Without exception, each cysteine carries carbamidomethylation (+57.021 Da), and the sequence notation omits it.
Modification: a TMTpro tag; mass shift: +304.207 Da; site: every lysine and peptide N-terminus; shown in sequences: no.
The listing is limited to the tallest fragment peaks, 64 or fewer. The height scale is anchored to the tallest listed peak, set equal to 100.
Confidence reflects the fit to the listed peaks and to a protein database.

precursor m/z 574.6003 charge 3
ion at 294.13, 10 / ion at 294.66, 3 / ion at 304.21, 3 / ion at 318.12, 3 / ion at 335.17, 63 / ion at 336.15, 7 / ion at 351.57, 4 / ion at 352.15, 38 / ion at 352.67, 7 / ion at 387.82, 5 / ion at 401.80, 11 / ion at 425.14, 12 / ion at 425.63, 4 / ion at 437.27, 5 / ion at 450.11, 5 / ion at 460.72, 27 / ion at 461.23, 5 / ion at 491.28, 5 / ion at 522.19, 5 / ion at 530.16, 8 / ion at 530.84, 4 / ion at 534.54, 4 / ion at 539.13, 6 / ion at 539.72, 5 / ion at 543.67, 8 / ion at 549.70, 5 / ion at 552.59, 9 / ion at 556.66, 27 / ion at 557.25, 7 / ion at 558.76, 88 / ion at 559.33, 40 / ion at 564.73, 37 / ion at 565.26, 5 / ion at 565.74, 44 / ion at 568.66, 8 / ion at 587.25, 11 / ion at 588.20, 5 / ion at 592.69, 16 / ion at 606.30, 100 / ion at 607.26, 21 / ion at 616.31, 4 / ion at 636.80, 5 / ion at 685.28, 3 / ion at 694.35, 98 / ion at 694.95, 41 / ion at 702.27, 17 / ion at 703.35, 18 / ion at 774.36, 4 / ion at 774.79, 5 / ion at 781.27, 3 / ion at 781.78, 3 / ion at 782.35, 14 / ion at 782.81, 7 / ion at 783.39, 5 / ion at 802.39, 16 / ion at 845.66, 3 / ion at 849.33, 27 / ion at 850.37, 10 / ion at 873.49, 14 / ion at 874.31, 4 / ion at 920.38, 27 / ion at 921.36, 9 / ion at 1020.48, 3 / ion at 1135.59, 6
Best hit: GEDPVAFDHDCR
Estimated probability: 99%
Other possibilities: n/a
Mods: only the fixed ones; Formula: C66[13C]7H109N19[15N]2O25S; Calculated monoisotopic mass: 1720.7800 Da; Share of listed intensity explained: 61%; Cleavages seen: 9 of 11; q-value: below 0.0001; Observed mass: 1720.779 Da
Explained peaks: 335.17 y2, 450.11 y3, 587.25 y4, 294.13 y4^2, 702.27 y5, 849.33 y6, 425.14 y6^2, 920.38 y7, 460.72 y7^2, 558.76 y9^2, 616.31 y10^2, 491.28 b2, 606.30 b3, 703.35 b4, 802.39 b5, 401.80 b5^2, 873.49 b6, 437.27 b6^2, 1020.48 b7, 1135.59 b8, 636.80 b9^2, 694.35 b10^2, 318.12 y2-NH3, 588.20 y4+i, 607.26 b3+i, 850.37 y6+i, 874.31 b6+i, 921.36 y7+i

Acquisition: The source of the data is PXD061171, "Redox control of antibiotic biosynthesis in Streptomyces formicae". The sample under study is from Streptomyces formicae. Conditions of this sample: material: whole-cell biomass; medium: SFM agar; time: 5 days growth. Digestion protease: trypsin. Spectra were acquired by CID fragmentation; the instrument was Orbitrap Eclipse. The fragment scans are low resolution (about ±0.5 m/z).